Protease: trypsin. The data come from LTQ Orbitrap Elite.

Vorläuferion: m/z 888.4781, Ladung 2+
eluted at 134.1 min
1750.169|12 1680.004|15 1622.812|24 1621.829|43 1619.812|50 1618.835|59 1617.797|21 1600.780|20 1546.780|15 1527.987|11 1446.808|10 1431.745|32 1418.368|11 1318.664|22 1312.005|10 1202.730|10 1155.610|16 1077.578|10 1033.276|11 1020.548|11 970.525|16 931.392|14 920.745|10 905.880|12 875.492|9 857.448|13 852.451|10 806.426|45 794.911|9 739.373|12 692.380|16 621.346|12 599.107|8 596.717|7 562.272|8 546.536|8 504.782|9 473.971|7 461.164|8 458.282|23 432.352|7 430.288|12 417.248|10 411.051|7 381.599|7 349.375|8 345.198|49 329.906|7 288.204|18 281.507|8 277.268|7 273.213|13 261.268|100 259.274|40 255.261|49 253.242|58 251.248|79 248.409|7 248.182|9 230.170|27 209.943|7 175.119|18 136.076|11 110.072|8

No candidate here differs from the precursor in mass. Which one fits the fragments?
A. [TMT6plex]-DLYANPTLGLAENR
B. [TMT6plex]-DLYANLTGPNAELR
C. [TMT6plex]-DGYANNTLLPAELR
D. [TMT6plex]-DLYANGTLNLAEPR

Candidate B.

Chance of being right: 0.99
Matched peaks: b1 = 345.198; b5 = 806.426; y13 = 1431.745; intact tag = 230.170; b2 = 458.282; y12 = 1318.664; y2 = 288.204; y1 = 175.119; y9 = 970.525; y11 = 1155.610; b4 = 692.380; y8 = 857.448; y7-NH3 = 739.373; a2 = 430.288; b3 = 621.346; immonium Y = 136.076; b7 = 1020.548; b8 = 1077.578; y3 = 417.248